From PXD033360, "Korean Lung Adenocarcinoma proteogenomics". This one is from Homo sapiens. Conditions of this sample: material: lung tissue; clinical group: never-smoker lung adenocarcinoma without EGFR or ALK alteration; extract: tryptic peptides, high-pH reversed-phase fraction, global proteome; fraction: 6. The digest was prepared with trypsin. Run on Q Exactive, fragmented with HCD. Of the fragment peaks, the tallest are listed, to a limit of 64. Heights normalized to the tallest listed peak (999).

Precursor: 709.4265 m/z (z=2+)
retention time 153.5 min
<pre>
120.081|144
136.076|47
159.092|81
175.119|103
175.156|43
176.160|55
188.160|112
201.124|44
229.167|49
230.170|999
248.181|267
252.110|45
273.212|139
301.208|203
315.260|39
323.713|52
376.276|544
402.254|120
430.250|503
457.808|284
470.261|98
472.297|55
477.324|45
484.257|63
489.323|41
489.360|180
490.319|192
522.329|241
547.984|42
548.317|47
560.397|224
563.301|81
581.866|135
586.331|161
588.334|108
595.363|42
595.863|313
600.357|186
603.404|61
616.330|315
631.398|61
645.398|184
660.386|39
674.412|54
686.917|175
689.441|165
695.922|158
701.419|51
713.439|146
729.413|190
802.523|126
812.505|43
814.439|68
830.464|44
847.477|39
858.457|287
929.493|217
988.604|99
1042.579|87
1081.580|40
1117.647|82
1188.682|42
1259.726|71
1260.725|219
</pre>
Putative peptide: (+229.16)-AEWIEAIK(+229.16)
Conf.: 0.99
PTMs: a TMT 6/10/11-plex tag on the N-terminus and a TMT 6/10/11-plex tag on K8; Formula: C61[13C]8H110N12[15N]2O17; Monoisotopic mass: 1416.8382 Da; Error: +0.1 ppm; Backbone bonds with an ion: 7 of 7; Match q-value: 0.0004; From protein: Pleckstrin-2 (PLEK2, Q9NYT0); Residues whose order the peaks leave open: none
Explained peaks: 376.28 [y1], 489.36 [y2], 560.40 [y3], 689.44 [y4], 802.52 [y5], 988.60 [y6], 1117.65 [y7], 301.21 [b1], 430.25 [b2], 616.33 [b3], 729.41 [b4], 858.46 [b5], 929.49 [b6], 1042.58 [b7], 273.21 [a1], 402.25 [a2], 588.33 [a3], 701.42 [a4], 830.46 [a5], 159.09 [immonium W], 230.17 [cleaved tag]